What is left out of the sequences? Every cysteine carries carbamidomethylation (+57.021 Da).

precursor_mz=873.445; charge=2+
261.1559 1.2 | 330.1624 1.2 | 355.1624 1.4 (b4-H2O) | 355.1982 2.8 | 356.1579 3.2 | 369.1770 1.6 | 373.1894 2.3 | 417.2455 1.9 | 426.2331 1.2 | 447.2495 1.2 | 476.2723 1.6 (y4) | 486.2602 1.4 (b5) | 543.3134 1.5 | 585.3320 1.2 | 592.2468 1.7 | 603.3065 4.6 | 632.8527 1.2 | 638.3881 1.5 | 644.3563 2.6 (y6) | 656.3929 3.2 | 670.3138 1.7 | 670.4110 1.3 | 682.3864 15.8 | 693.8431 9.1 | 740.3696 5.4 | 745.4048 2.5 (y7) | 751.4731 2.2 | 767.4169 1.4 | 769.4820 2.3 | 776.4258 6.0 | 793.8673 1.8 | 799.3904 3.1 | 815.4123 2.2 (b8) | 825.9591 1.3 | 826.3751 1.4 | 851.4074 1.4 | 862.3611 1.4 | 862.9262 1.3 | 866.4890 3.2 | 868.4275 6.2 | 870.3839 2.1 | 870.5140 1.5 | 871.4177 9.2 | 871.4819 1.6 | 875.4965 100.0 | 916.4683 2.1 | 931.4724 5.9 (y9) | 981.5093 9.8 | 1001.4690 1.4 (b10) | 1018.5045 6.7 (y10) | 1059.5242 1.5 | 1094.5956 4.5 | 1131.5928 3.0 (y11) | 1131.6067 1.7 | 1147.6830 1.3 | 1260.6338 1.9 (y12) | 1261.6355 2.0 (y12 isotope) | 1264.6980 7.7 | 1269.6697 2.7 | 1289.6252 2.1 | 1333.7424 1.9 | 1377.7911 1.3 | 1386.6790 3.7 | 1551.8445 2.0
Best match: GEVSIELSGETPATEVK, fairly confident, 90%
Modified residues: none; Elemental formula: C74H124N18O30; Calculated monoisotopic mass: 1744.8731 Da; Explained intensity: 11%; Bonds covered: 7 of 16; Precursor neutral mass: 1744.875 Da; Order taken from the database: G1-I5, G9-E10, P12-A13, T14-K17

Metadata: The sample was prepared from Arabidopsis thaliana. The sample: extract: IgG bead affinity purification, in-gel tryptic digest. The enzyme used for digestion was trypsin. Instrument | maXis.